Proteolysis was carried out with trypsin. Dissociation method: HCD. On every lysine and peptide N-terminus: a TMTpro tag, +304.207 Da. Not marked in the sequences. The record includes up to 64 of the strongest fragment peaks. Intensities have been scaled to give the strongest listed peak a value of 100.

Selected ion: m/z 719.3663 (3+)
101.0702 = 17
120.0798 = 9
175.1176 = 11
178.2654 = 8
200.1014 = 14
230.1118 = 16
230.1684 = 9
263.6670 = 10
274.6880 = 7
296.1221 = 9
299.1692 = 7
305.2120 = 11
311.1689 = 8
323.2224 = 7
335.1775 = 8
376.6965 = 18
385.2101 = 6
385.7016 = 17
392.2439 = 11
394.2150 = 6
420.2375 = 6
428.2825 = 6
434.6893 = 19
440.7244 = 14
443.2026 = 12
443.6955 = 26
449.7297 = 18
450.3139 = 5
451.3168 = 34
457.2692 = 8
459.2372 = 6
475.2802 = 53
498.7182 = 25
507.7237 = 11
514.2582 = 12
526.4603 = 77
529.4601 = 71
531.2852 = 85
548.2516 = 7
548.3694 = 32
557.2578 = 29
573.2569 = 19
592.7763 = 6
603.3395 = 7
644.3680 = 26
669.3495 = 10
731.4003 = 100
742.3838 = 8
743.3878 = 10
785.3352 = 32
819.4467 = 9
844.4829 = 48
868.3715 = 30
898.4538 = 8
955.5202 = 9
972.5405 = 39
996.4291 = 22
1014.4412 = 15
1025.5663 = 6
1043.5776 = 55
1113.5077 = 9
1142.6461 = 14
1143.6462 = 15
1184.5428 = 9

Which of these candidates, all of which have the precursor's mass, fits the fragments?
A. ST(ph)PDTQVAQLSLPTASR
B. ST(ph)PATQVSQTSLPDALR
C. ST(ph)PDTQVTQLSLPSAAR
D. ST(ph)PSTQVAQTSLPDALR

Answer: A, ST(ph)PDTQVAQLSLPTASR.

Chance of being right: 95%
Annotated peaks:
101.07,immonium Q
175.12,y1
200.10,int(AQ)
230.11,int(TQ)
299.17,int(QVA)
305.21,intact tag
392.24,b1
475.28,b2-98
514.26,y5-17
531.29,y5
573.26,b2
644.37,y6
731.40,y7
785.34,b4
844.48,y8
868.37,b5-18
955.52,y9-17
972.54,y9
996.43,b6-18
1014.44,b6
1025.57,y10-18
1043.58,y10
1113.51,b7
1142.65,y11
1143.65,y11 13C
1184.54,b8